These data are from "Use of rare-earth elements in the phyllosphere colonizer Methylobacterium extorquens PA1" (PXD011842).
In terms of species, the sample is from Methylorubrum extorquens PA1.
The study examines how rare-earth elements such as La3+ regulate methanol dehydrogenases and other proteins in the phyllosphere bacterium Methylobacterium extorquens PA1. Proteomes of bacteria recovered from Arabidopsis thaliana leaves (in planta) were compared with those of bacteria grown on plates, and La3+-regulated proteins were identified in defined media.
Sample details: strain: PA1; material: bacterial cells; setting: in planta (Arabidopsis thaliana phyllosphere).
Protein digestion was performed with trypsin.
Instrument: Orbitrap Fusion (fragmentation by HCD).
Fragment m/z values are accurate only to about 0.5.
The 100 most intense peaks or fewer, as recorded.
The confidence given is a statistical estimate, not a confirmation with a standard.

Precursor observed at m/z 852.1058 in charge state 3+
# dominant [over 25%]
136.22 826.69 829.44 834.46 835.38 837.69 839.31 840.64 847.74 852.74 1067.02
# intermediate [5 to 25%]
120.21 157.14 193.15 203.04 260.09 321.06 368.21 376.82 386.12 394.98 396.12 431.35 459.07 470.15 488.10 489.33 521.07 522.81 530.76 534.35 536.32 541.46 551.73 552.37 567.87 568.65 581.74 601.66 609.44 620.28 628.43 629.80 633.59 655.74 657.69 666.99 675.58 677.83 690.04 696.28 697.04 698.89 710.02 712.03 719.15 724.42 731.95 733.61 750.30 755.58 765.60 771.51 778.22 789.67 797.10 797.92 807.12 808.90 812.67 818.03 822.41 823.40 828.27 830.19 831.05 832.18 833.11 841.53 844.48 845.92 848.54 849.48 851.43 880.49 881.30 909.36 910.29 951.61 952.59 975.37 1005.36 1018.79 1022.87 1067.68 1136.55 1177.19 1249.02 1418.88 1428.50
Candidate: SDGYPSMTALLGLLALAGYQNRDK (confidence 99%)
Theoretical neutral mass: 2553.2897 Da
Precursor mass error: +2.3 ppm
Bonds covered: 9 of 23
Organism: Methylorubrum extorquens
Measured neutral mass: 2553.296 Da
Order not fixed by the main ion series: S1-D2, P5-M7, A9-L11, G12-L16, Y19-K24
Labelled peaks: y20^2+ at 1067.02; immonium Y at 136.22; b17^2+ at 837.69; b8 at 839.31; b3 at 260.09; y17^2+ at 909.36; y6 at 823.40; y7 at 880.49; b10-H2O at 1005.36; y8 at 951.61; b2 at 203.04; b11 at 1136.55; y13 at 1418.88; y13^2+ at 710.02